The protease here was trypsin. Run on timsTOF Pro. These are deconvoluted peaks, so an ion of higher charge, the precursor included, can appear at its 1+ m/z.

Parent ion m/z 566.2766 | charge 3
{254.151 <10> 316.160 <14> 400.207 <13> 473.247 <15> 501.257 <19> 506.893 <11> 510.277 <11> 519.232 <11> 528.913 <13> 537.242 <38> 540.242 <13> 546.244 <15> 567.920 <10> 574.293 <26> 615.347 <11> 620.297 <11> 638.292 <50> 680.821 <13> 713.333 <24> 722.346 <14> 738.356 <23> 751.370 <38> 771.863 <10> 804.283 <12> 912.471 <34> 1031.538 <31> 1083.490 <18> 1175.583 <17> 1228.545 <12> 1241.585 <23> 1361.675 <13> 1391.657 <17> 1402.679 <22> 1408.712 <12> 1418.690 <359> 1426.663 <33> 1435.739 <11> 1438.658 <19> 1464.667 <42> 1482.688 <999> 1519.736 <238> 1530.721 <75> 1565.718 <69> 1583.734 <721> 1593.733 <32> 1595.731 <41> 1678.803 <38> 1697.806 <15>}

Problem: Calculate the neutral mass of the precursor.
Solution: That works out to 1695.808 Da: (m/z − 1.00728) × 3.

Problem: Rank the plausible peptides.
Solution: LTGWRPGSGFTNTM(ox)R
Match probability: 99%

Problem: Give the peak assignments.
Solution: 254.151 = b3-H2O; 400.207 = GWR internal; 473.247 = y4-CH4SO; 501.257 = TGWR internal; 519.232 = y4-H2O; 537.242 = y4; 574.293 = y5-CH4SO; 620.297 = y11++; 638.292 = y5; 713.333 = y12++; 912.471 = b9; 1083.490 = y10; 1175.583 = y11-CH4SO; 1361.675 = y12-CH4SO; 1418.690 = y13-CH4SO; 1464.667 = y13-H2O; 1482.688 = y13; 1519.736 = y14-CH4SO; 1565.718 = y14-H2O; 1583.734 = y14

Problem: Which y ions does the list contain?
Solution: y4, y5, y10, y11, y12, y13 and y14.